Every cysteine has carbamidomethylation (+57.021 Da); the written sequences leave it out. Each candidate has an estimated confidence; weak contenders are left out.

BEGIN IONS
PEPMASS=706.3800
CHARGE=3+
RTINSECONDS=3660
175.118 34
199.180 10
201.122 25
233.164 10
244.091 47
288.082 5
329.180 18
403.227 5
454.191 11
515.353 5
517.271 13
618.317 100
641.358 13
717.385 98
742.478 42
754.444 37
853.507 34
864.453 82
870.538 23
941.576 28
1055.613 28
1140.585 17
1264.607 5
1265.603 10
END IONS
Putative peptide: LGDKVQLVGDDLFVTNVER
Reliability: 99%
Close rivals: nothing close
Modifications: none; Chemical formula: C93H153N25O31; Monoisotopic mass: 2116.1164 Da; Explained intensity: 67%; Cleavages seen: 10 of 18; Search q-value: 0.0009
Peak annotations: 175.118 [y1], 403.227 [y3], 517.271 [y4], 618.317 [y5], 717.385 [y6], 864.453 [y7], 1264.607 [y11], 641.358 [b6], 754.444 [b7], 853.507 [b8], 1140.585 [b11], 201.122 [int(VT)], 288.082 [int(GDD)]

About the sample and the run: Ancient dental calculus from individuals of the western Eurasian steppe, from the Eneolithic to the Late Bronze Age, was analysed by shotgun palaeoproteomics. The aim was to detect dietary milk proteins and their animal source, and to test whether dairying began at the start of the Early Bronze Age. Each run is one individual's calculus extract. Sample details: organism: Homo sapiens; material: dental calculus (ancient). The digestion used trypsin. MS instrument: Q Exactive HF.